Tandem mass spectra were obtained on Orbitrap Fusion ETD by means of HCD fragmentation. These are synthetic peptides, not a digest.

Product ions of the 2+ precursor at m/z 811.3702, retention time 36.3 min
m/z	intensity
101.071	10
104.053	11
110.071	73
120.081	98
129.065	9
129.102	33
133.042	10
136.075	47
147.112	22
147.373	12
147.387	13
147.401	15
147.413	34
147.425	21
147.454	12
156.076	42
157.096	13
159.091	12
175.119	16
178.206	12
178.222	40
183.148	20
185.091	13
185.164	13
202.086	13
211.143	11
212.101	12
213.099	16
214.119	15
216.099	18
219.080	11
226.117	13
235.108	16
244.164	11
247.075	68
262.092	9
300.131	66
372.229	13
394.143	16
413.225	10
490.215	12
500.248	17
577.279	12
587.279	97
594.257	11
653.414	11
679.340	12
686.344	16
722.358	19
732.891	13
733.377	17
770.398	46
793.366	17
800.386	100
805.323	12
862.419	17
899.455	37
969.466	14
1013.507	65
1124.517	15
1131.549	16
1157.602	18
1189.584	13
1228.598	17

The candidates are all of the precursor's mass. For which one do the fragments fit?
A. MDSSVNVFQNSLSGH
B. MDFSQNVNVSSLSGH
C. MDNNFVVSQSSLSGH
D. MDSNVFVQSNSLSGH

The answer is B.

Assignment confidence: confident
Peak assignments: 101.071 = imm Q, 104.053 = imm M, 110.071 = imm H, 120.081 = imm F, 156.076 = y1, 213.099 = y2, 214.119 = NV internal, 216.099 = SQ internal, 219.080 = a2, 235.108 = FS internal, 247.075 = b2, 300.131 = y3, 394.143 = b3, 413.225 = y4, 500.248 = y5, 587.279 = y6, 679.340 = y13-H2O^2+, 686.344 = y7, 800.386 = y8, 805.323 = b7-NH3, 899.455 = y9, 1013.507 = y10, 1124.517 = y11-NH3, 1228.598 = y12